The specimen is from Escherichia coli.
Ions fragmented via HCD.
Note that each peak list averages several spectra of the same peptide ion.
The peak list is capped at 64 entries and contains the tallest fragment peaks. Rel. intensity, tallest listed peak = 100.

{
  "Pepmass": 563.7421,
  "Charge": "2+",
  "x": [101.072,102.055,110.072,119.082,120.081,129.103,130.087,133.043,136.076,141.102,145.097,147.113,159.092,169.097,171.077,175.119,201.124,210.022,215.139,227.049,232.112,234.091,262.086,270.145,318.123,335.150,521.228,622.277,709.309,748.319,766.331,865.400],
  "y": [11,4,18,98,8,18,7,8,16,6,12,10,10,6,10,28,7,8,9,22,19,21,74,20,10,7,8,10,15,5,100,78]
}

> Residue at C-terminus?
Arginine, i.e. R.

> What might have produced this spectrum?
TC[Carbamidomethyl]VGSTWC[Carbamidomethyl]R [0.99]

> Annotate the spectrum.
766.331 = y6+, 865.400 = y7+, 262.086 = b2+, 175.119 = y1+, 234.091 = a2+, 709.309 = y5+, 159.092 = immonium W, 318.123 = y2-NH3+, 622.277 = y4+, 133.043 = immonium C(cam), 521.228 = y3+, 335.150 = y2+, 748.319 = y6-H2O+

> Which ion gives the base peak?
The ion observed at m/z 766.331 is y6+. It represents the last 6 residues (GSTWCR), charge 1+.

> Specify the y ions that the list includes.
y1, y2, y3, y4, y5, y6 and y7.

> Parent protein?
Nitrite reductase (NADH) large subunit (nirB, P08201), residues 640 to 648.